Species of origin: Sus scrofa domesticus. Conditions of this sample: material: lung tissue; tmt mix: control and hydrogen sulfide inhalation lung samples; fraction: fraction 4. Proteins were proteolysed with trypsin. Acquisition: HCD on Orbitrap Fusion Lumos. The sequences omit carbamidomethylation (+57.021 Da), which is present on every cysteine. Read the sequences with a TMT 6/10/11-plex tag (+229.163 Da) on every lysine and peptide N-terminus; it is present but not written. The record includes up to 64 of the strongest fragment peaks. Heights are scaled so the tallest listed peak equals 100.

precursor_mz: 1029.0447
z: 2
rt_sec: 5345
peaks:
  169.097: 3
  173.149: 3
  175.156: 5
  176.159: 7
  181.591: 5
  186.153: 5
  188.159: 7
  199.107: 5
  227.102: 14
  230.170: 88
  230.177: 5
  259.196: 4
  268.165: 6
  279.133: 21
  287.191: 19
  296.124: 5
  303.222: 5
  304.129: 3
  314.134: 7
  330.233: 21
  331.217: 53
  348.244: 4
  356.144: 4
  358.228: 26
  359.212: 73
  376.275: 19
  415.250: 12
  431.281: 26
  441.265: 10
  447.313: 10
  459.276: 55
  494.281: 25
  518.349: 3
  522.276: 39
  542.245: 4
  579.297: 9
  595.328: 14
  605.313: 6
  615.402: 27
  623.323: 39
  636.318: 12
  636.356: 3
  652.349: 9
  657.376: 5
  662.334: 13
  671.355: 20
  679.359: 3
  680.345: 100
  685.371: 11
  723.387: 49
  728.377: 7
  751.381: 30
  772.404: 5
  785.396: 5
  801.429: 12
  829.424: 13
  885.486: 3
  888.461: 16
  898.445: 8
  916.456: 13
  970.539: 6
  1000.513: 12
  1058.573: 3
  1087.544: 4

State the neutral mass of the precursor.
Result 2056.075 Da; calc: (m/z − 1.00728) × 2.

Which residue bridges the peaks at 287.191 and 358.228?
The peaks are 71.037 apart, matching alanine (A) with residue mass 71.037.

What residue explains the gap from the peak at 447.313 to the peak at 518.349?
The observed gap, 71.036, agrees with the residue mass of alanine (A), 71.037.

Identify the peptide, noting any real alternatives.
GATPESLDSPEEPAAK, near certain

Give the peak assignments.
230.170 = intact tag | 259.196 = a1 | 287.191 = b1 | 296.124 = int. PES-18 | 314.134 = int. PES | 330.233 = a2 | 356.144 = int. PEE | 358.228 = b2 | 376.275 = y1 | 431.281 = a3 | 441.265 = b3-18 | 447.313 = y2 | 459.276 = b3 | 518.349 = y3 | 542.245 = int. PESLD | 615.402 = y4 | 657.376 = a5 | 685.371 = b5 | 751.381 = y12^2 | 772.404 = b6 | 885.486 = b7 | 970.539 = y7 | 1000.513 = b8 | 1087.544 = b9

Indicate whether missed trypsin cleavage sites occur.
No site was missed.

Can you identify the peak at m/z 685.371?
For m/z 685.371, the assignment is b5: the first 5 residues (GATPE), charge 1+.

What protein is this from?
Myb-binding protein 1A (A0A8D0RJE3), residues 1638 to 1653 (not unique: other genes encoding it, 34).

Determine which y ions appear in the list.
y1, y2, y3, y4, y7 and y12.